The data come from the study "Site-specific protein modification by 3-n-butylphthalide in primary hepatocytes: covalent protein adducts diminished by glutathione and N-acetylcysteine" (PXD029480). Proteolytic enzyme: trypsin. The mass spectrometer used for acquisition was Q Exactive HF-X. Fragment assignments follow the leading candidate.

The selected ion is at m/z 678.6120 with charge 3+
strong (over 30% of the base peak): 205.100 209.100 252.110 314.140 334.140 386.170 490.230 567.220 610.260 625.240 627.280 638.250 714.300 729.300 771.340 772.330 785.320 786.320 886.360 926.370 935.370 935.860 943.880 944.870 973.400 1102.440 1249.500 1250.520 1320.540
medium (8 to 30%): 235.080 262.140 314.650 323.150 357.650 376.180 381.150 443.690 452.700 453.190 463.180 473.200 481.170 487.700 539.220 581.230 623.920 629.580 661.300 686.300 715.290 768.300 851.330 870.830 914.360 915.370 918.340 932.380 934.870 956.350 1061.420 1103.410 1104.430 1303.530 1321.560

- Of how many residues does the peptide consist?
  18 residues in total.

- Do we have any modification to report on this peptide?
  None.

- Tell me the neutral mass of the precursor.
  From (m/z − 1.00728) × 3 we get 2032.814 Da.

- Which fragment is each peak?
  - 262.140: y2 +DK
- 376.180: y3 +N
- 490.230: y4 +N
- 627.280: y5 +H
- 314.140: y5++
- 771.340: y7 +GS
- 386.170: y7++
- 886.360: y8 +D
- 443.690: y8++
- 973.400: y9 +S
- 1102.440: y10 +E
- 1249.500: y11 +F
- 1320.540: y12 +A
- 729.300: y13++ +H
- 786.320: y14++ +N
- 915.370: y16++ +EE
- 943.880: y17++ +G
- 205.100: b2 +FG
- 334.140: b3 +E
- 463.180: b4 +E
- 357.650: b6++ +NH
- 785.320: b7 +A
- 932.380: b8 +F
- 1061.420: b9 +E
- 473.200: y4-NH3
- 610.260: y5-NH3
- 1303.530: y12-NH3
- 934.870: y17-H2O++
- 768.300: b7-NH3
- 935.370: b17-H2O++
- 935.860: b17-NH3++
- 252.110: internal NH
- 381.150: internal ENH

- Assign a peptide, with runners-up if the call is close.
  1) FGEENHAFESDGSHNNDK (99%)

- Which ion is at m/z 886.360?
  The peak at m/z 886.360 is the ion y8, which here means the last 8 residues (DGSHNNDK), charge 1+.

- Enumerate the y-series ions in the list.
  y2, y3, y4, y5, y7, y8, y9, y10, y11, y12, y13, y14, y16 and y17.